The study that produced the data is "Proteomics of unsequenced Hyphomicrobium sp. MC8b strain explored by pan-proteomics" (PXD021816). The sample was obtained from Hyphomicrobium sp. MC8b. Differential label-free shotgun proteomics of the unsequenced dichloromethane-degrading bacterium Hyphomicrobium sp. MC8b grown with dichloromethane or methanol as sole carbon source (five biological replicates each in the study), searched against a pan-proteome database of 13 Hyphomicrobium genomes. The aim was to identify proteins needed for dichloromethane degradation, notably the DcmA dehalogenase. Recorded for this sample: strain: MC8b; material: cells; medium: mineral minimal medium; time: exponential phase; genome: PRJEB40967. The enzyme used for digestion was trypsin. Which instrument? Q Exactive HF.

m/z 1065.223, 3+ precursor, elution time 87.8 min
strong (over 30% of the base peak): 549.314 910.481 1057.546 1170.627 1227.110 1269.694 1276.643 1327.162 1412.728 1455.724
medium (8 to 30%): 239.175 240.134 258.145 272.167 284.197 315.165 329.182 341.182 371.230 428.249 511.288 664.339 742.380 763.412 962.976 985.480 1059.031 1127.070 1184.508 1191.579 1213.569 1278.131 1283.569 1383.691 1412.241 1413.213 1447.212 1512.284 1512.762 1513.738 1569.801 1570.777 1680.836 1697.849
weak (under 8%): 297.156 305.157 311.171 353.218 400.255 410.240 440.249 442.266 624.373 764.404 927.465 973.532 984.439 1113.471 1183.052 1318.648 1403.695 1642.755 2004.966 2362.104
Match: VALSGLTVAEHFRDQGQDVLFFVDNIFR - 99%
Modifications: none | Backbone bonds with an ion: 19 of 27 | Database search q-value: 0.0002 | Precursor neutral mass: 3192.647 Da | Order taken from the database: V1-A2, H11-D14, Q17-D18, N25-R28
Peak identities:
549.314: y4
664.339: y5
763.412: y6
910.481: y7
1057.546: y8
1170.627: y9
1269.694: y10
1512.762: y12
1569.801: y13
1697.849: y14
1127.070: y18++
1191.579: y19++
1227.110: y20++
1276.643: y21++
1327.162: y22++
1383.691: y23++
1412.241: y24++
1455.724: y25++
1512.284: y26++
284.197: b3
371.230: b4
428.249: b5
962.976: b18++
305.157: y2-NH3
1680.836: y14-NH3
1183.052: y19-NH3++
1318.648: y22-NH3++
1403.695: y24-NH3++
1447.212: y25-NH3++
353.218: b4-H2O
410.240: b5-H2O
624.373: b7-H2O
400.255: a5
240.134: int(LSG-H2O)
258.145: int(LSG)
329.182: int(ALSG)